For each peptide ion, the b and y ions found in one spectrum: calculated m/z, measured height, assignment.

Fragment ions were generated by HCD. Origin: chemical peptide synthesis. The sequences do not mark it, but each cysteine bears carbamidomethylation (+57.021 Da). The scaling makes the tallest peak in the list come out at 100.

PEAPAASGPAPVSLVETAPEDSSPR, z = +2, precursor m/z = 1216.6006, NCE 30
227.103=25 b2
272.172=13 y2
298.140=59 b3
359.204=7 y3
395.193=9 b4
446.236=59 y4
466.230=23 b5
537.267=34 b6
561.263=13 y5
624.299=30 b7
681.320=17 b8
778.373=3 b9
787.358=100 y7
792.399=6 y15++
849.410=28 b10
858.395=40 y8
876.444=5 y17++
904.955=7 y18++
946.463=2 b11
959.443=35 y9
1045.531=12 b12
1068.034=65 y22++
1088.485=40 y10
1103.553=18 y23++
1132.563=2 b13
1187.554=30 y11
1245.647=2 b14
1300.638=12 y12
1344.716=7 b15
1387.670=35 y13
1486.738=2 y14
1583.791=49 y15
1645.843=2 b18
1654.828=3 y16
1751.881=18 y17
1808.902=11 y18
1895.935=8 y19

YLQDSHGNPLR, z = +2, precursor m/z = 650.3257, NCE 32
175.119=32 y1
277.155=33 b2
288.203=2 y2
347.193=12 y6++
385.256=43 y3
390.709=18 y7++
405.213=10 b3
448.223=13 y8++
458.201=1 b8++
499.299=16 y4
506.728=1 b9++
512.252=59 y9++
520.240=7 b4
556.320=78 y5
568.794=73 y10++
607.272=3 b5
693.379=56 y6
744.331=7 b6
780.411=71 y7
801.353=5 b7
895.438=100 y8
915.396=15 b8
1012.448=1 b9
1023.497=100 y9
1125.532=5 b10
1136.581=7 y10

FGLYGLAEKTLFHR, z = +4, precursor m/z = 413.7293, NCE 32
156.593=3 y2++
175.119=48 y1
205.097=24 b2
230.127=3 y3++
286.669=1 y4++
312.178=38 y2
318.181=8 b3
334.522=3 y8+++
337.193=2 y5++
401.240=25 y6++
445.579=2 y11+++
459.246=59 y3
465.761=17 y7++
481.245=1 b4
483.273=3 y12+++
501.280=58 y8++
502.281=8 y13+++
538.266=5 b5
557.822=24 y9++
572.330=46 y4
586.333=82 y10++
651.350=1 b6
667.864=55 y11++
673.378=100 y5
801.473=41 y6
930.516=24 y7
1001.553=19 y8
1171.658=1 y10

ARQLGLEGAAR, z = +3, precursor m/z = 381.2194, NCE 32
159.100=4 y3++
175.119=28 y1
178.606=1 b3++
187.611=2 y4++
228.146=11 b2
246.156=19 y2
263.658=2 b5++
317.193=12 y3
320.200=1 b6++
356.204=25 b3
374.215=90 y4
413.233=3 b8++
469.288=8 b4
484.270=1 b10++
503.257=58 y5
526.310=100 b5
616.341=7 y6
639.394=31 b6
673.363=6 y7
768.436=1 b7
825.458=1 b8

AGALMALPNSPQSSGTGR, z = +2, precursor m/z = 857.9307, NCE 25
175.119=3 y1
200.103=3 b3
313.187=5 b4
444.228=6 b5
515.265=24 b6
544.260=5 y11++
564.274=1 y6
600.802=3 y12++
628.349=18 b7
789.385=5 y8
876.417=2 y9
926.476=1 b10
990.460=3 y10
1087.513=100 y11
1200.597=15 y12
1271.634=15 y13
1382.673=1 b15
1402.674=5 y14

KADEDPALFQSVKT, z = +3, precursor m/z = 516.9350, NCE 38
120.066=10 y1
200.139=3 b2
248.160=39 y2
280.122=3 b5++
281.663=1 y5++
315.166=14 b3
328.648=10 b6++
347.229=6 y3
355.198=2 y6++
364.167=2 b7++
434.261=21 y4
444.209=18 b4
559.236=100 b5
562.320=14 y5
656.289=8 b6
709.388=18 y6
727.326=57 b7
822.472=7 y7
840.410=19 b8
893.509=1 y8
987.478=2 b9

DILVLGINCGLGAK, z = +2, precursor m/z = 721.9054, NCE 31
147.113=3 y1
218.150=1 y2
229.118=58 b2
275.171=8 y3
342.202=81 b3
388.255=3 y4
441.271=34 b4
445.277=8 y5
501.774=7 y10++
551.308=2 y11++
554.355=4 b5
605.308=10 y6
611.376=5 b6
719.350=24 y7
724.460=1 b7
832.435=14 y8
889.456=100 y9
1002.540=88 y10
1101.609=26 y11
1214.693=6 y12

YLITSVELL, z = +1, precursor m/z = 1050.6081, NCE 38
132.102=4 y1
245.186=5 y2
277.155=100 b2
390.239=10 b3
491.286=5 b4
578.318=2 b5

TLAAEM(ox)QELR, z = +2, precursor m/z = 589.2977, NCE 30
175.119=9 y1
215.139=63 b2
286.176=25 b3
288.203=10 y2
346.673=2 y5++
357.213=4 b4
411.195=5 y6++
417.246=6 y3
446.713=9 y7++
482.232=18 y8++
486.256=1 b5
538.774=4 y9++
545.304=11 y4
633.291=1 b6
692.340=19 y5
821.382=29 y6
890.392=1 b8
892.419=46 y7
963.456=100 y8
1076.541=2 y9

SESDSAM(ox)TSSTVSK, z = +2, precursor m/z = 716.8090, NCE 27
147.113=11 y1
217.082=100 b2
234.145=48 y2
304.114=26 b3
333.213=12 y3
419.141=23 b4
434.261=8 y4
506.173=18 b5
507.742=17 y10++
521.293=20 y5
577.210=10 b6
608.325=35 y6
608.772=61 y12++
709.373=48 y7
724.245=8 b7
825.293=6 b8
856.408=67 y8
927.445=44 y9
1014.477=53 y10
1129.504=35 y11
1199.473=7 b12
1216.536=62 y12